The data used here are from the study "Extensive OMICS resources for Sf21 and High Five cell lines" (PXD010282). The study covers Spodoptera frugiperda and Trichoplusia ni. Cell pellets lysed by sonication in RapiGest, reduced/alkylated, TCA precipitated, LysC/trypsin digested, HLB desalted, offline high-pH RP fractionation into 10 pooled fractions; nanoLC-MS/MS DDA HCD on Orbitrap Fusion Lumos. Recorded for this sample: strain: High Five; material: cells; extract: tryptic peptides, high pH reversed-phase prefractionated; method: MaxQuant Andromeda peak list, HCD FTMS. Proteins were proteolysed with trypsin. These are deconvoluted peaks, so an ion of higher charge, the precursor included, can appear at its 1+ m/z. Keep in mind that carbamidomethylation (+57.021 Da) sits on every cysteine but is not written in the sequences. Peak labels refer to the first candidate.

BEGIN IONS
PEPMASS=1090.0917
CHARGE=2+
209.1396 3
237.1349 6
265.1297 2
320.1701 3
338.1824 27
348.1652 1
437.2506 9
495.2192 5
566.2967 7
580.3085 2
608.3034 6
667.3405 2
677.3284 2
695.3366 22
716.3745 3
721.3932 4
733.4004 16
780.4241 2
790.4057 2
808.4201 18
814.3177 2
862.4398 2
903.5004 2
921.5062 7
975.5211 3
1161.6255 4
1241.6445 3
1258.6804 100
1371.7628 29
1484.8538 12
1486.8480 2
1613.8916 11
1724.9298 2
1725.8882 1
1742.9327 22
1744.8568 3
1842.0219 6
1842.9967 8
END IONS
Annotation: 733.4004 (y7) | 862.4398 (y8) | 975.5211 (y9) | 1161.6255 (y11) | 1258.6804 (y12) | 1371.7628 (y13) | 1484.8538 (y14) | 1613.8916 (y15) | 1742.9327 (y16) | 338.1824 (b3) | 437.2506 (b4) | 566.2967 (b5) | 695.3366 (b6) | 808.4201 (b7) | 921.5062 (b8) | 716.3745 (y7-NH3) | 1241.6445 (y12-NH3) | 1724.9298 (y16-H2O) | 320.1701 (b3-H2O) | 677.3284 (b6-H2O) | 790.4057 (b7-H2O) | 903.5004 (b8-H2O) | 667.3405 (a6) | 780.4241 (a7) | 209.1396 (internal-VH-CO) | 237.1349 (internal-VH) | 495.2192 (internal-HVEE)
Top hit: TVHVEEIIPSVIEPSFGIGR
Probability: 0.99
Molecular formula: C99H159N25O30; Monoisotopic mass: 2178.1685 Da; Error: +0.2 ppm; Matched intensity: 90%; Backbone bonds with an ion: 10 of 19; Precursor neutral mass: 2178.169 Da